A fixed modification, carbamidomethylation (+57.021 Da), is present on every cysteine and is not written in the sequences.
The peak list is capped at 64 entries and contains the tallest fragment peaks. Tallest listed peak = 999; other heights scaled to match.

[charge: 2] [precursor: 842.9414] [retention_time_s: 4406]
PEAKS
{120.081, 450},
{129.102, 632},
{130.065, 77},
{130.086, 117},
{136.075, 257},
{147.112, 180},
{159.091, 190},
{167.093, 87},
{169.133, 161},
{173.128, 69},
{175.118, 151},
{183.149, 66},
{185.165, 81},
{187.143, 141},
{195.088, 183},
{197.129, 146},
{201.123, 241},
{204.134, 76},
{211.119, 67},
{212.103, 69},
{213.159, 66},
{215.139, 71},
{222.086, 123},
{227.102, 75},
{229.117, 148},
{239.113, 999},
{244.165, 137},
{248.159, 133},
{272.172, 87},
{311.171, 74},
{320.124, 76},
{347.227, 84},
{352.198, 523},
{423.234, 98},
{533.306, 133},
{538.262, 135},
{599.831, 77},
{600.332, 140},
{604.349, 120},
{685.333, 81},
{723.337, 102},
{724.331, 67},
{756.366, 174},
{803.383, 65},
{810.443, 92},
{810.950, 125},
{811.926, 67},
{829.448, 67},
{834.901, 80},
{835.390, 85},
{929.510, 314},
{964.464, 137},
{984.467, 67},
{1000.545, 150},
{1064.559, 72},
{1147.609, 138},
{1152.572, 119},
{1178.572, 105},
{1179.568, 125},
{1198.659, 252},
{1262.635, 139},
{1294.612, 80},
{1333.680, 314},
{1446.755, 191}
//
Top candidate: THIADFAPEVAWVTK
Assignment confidence: confident, 99%
PTMs: none
Chemical formula: C79H117N19O22
Precursor error: +3.7 ppm
Share of listed intensity explained: 62%
Bonds covered: 11 of 14
Source protein: Bifunctional glutamate/proline--tRNA ligase (A0A7M7QFY7)
Protein's organism: Nasonia vitripennis
Precursor neutral mass: 1683.868 Da
Order taken from the database: T1-H2, P8-V10
Labelled peaks: 239.113 -> b_2, 129.102 -> y_1-H2O, 352.198 -> b_3, 120.081 -> imm. F, 929.510 -> y_8, 1333.680 -> y_12, 201.123 -> int VT, 1446.755 -> y_13, 159.091 -> imm. W, 147.112 -> y_1, 756.366 -> b_7, 1000.545 -> y_9, 229.117 -> int EV, 1262.635 -> y_11, 1147.609 -> y_10, 964.464 -> b_9-H2O, 538.262 -> b_5, 533.306 -> y_4, 248.159 -> y_2, 604.349 -> y_5, 1152.572 -> b_11, 130.086 -> y_1-NH3, 423.234 -> b_4, 347.227 -> y_3, 685.333 -> b_6, 227.102 -> int PE, 173.128 -> int VT-CO, 211.119 -> a_2

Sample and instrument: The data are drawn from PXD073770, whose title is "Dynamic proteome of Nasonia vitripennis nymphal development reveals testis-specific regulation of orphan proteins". Organism: Nasonia vitripennis. Proteolysis: trypsin. Recorded on Q Exactive HF.